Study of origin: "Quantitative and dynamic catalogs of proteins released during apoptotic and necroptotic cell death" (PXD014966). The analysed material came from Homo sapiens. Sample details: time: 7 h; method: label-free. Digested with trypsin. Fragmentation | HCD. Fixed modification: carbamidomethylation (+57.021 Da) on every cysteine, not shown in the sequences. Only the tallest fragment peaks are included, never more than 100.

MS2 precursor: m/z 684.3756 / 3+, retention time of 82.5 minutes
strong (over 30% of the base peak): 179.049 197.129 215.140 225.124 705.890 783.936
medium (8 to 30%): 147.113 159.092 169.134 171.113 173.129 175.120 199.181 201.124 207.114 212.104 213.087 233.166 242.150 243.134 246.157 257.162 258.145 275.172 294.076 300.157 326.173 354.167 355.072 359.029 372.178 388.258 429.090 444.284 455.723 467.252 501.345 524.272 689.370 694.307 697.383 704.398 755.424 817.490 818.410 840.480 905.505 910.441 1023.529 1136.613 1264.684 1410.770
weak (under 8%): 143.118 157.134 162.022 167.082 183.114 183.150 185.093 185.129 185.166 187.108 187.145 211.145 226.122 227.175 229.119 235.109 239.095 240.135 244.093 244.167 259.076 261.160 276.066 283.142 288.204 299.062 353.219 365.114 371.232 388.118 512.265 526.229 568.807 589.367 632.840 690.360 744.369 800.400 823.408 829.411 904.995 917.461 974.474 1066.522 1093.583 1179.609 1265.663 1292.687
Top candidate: EIEIGVPNAQDRLDILQK - 0.99
Mods: none; Elemental formula: C89H151N25O30; Theoretical neutral mass: 2050.1059 Da; Precursor error: -0.4 ppm; Matched intensity: 42%; Bonds covered: 9 of 17; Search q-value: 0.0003; Neutral mass: 2050.105 Da
Peak labels: 147.113 = y(1), 215.140 = a(2), 225.124 = b(2)-H2O, 243.134 = b(2), 257.162 = y(2)-H2O, 258.145 = y(2)-NH3, 275.172 = y(2), 283.142 = internal-PNA, 300.157 = internal-EIG, 354.167 = b(3)-H2O, 371.232 = y(3)-NH3, 372.178 = b(3), 388.258 = y(3), 467.252 = b(4)-H2O, 501.345 = y(4), 524.272 = b(5)-H2O, 526.229 = internal-PNAQD, 697.383 = y(12)-NH3++, 705.890 = y(12)++, 755.424 = y(13)++, 783.936 = y(14)++, 840.480 = y(15)++, 904.995 = y(16)++, 905.505 = y(16)++ isotope, 1410.770 = y(12)